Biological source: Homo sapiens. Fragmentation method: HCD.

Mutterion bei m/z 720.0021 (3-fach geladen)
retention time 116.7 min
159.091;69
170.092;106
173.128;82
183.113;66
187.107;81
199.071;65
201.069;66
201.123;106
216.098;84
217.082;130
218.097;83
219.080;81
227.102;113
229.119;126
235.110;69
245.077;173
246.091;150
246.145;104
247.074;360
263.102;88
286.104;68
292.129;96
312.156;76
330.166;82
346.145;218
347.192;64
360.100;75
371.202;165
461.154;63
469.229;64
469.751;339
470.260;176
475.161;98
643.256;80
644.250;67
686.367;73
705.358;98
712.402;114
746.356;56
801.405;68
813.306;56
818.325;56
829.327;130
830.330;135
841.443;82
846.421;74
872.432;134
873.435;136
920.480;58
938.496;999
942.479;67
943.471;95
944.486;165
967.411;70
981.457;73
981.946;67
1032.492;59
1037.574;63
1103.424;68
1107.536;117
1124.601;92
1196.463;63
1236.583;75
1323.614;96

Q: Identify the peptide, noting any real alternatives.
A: MDVLDDESESVPELEVHSK
Estimated probability: 99%

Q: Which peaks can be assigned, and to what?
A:
a2	219.080
b2	247.074
b3	346.145
y3	371.202
internal DESE	461.154
internal PELE	469.229
y8 2+	469.751
internal PELEVH	705.358
y6	712.402
b7	818.325
y7	841.443
y8-H2O	920.480
y8	938.496
y9	1037.574
b10-H2O	1103.424
y10	1124.601

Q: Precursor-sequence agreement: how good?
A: Error in ppm: +2.8 (calculated m/z 720.0001).

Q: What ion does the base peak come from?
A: The ion at m/z 938.496 is y8, corresponding to the last 8 residues (PELEVHSK), charge 1+.

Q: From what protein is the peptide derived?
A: CCAAT/enhancer-binding protein zeta (CEBPZ, Q03701), residues 922 to 940.

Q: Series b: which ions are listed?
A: b2, b3 and b7.